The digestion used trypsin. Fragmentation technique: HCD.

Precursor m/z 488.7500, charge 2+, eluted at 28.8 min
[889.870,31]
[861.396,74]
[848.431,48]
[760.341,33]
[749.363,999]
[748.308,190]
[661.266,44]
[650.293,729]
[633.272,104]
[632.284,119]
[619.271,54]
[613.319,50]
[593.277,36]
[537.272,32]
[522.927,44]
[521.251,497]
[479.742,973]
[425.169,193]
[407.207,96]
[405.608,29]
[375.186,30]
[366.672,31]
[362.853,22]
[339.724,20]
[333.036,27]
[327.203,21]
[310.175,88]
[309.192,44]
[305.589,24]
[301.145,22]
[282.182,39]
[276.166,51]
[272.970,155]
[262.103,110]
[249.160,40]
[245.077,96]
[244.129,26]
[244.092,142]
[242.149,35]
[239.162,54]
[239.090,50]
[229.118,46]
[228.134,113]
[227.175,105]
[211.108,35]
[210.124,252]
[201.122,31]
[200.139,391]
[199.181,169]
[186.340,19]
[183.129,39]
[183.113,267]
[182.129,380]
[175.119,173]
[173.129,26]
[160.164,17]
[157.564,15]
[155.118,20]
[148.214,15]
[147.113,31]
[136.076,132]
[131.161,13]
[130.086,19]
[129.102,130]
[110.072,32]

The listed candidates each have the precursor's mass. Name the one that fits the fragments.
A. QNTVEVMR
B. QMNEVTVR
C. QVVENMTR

Option: C; peptide: QVVENMTR.

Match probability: 99%
Peak identities: 175.119 y1; 200.139 a2; 201.122 internal VE-CO; 210.124 b2-H2O; 211.108 b2-NH3; 228.134 b2; 229.118 internal VE; 244.092 internal EN; 276.166 y2; 309.192 b3-H2O; 310.175 b3-NH3; 327.203 b3; 366.672 y6-NH3²⁺; 375.186 y6²⁺; 407.207 y3; 479.742 p-H2O²⁺; 521.251 y4; 632.284 y5-H2O; 633.272 y5-NH3; 650.293 y5; 749.363 y6; 848.431 y7